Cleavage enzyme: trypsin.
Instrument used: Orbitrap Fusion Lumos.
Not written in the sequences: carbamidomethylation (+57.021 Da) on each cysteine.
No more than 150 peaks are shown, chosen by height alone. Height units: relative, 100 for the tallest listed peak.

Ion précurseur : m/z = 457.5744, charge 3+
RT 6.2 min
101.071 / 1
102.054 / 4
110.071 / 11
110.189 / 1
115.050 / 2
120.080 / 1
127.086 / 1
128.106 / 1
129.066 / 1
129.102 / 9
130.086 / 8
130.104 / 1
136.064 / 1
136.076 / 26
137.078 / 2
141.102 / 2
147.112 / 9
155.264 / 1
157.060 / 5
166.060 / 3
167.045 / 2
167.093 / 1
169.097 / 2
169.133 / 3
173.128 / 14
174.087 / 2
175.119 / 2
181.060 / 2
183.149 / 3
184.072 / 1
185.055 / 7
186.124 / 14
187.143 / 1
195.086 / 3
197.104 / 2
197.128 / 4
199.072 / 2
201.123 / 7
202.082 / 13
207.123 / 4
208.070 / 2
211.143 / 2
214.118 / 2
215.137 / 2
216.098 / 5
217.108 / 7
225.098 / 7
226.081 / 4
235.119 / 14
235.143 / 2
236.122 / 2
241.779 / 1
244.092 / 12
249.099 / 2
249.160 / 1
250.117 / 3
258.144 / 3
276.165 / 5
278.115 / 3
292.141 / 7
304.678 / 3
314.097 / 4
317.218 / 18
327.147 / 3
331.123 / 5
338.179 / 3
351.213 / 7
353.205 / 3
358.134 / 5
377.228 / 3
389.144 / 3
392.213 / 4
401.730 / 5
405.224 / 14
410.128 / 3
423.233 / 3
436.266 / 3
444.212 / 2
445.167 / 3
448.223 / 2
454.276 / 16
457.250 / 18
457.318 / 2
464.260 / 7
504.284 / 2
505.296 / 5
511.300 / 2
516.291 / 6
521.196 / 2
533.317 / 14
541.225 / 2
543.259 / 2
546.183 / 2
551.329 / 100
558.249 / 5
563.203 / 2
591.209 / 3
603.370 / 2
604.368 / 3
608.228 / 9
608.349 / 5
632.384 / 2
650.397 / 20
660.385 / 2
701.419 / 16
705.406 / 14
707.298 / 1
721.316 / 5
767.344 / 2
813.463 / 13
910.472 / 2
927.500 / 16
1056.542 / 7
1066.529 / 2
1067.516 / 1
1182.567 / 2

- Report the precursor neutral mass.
  1369.701 Da; that is (m/z − 1.00728) times 3.

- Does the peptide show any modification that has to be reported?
  Nope.

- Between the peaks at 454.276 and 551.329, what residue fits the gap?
  The spacing comes out at 97.053. That corresponds to proline (P), residue mass 97.053.

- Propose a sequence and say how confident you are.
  {"ISNENYVPHGLK": "99%"}

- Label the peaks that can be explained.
  551.329 = y5; 136.076 = imm Y; 650.397 = y6; 317.218 = y3; 927.500 = y8; 454.276 = y4; 405.224 = int. PHGL; 235.119 = int. PH; 173.128 = a2; 202.082 = int. SN; 813.463 = y7; 244.092 = int. NE; 110.071 = imm H; 147.112 = y1; 129.102 = y1-H2O; 130.086 = y1-NH3; 1056.542 = y9; 464.260 = y8^2; 201.123 = b2; 292.141 = int. PHG; 216.098 = int. NE-CO; 721.316 = b6; 558.249 = b5; 276.165 = y5^2; 331.123 = int. SNE; 358.134 = int. NEN; 197.128 = int. VP; 226.081 = int. NE-H2O; 207.123 = int. PH-CO; 102.054 = imm E; 195.086 = int. HG; 250.117 = int. NY-CO; 445.167 = int. SNEN; 436.266 = y4-H2O; 169.133 = int. VP-CO; 278.115 = int. NY; 541.225 = b5-NH3; 236.122 = int. PH+i; 444.212 = b4; 174.087 = int. SN-CO; 910.472 = y8-NH3; 137.078 = imm Y+i; 521.196 = int. NENY; 130.104 = y1-H2O+i; 167.093 = int. HG-CO; 184.072 = int. SN-H2O